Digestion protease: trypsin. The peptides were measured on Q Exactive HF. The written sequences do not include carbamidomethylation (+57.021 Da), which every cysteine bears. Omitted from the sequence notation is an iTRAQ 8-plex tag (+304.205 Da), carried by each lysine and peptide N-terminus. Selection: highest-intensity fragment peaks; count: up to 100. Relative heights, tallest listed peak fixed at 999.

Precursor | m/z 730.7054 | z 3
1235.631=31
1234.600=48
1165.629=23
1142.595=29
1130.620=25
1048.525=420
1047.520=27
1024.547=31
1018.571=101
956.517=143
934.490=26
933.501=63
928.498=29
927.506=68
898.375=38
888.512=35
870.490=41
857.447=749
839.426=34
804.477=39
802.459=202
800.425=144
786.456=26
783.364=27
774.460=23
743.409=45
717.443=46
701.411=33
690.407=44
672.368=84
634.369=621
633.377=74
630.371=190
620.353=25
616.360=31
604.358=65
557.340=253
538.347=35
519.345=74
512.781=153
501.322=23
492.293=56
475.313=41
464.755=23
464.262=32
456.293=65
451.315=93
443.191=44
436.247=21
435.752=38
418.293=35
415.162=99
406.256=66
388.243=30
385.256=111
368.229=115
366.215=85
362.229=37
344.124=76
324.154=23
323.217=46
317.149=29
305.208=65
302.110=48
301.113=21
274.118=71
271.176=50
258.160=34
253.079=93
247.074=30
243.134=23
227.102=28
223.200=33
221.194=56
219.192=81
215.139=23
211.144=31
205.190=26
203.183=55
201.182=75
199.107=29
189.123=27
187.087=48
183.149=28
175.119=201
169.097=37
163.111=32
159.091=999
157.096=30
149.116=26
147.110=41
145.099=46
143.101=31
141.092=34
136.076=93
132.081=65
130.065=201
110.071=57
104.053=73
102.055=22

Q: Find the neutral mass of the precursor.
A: 2189.094 Da, i.e. (m/z − 1.00728) × 3.

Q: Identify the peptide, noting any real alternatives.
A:
* TLDPAMDWVGGADTAPLR [99%]

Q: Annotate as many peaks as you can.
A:
159.091 → W immonium
857.447 → y9
634.369 → b3
1048.525 → b7
557.340 → y5
802.459 → b5
175.119 → y1
800.425 → y8
956.517 → y10
368.229 → y3-NH3
385.256 → y3
415.162 → internal DPAM
672.368 → y6
519.345 → b2
104.053 → M immonium
406.256 → b1
456.293 → y4
933.501 → b6
271.176 → y2-NH3
1234.600 → b8
743.409 → y7
169.097 → internal PA
211.144 → internal PL
616.360 → b3-H2O
247.074 → internal MD
157.096 → internal VG
1142.595 → y11
183.149 → internal PL-CO
301.113 → internal GGAD

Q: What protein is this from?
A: Fibronectin type-III domain-containing protein (C7M84_009145, A0A3R7PHX2), residues 1009 to 1026.

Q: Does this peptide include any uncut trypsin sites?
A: None were missed.

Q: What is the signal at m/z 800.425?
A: m/z 800.425: y8, the last 8 residues (GADTAPLR), charge 1+.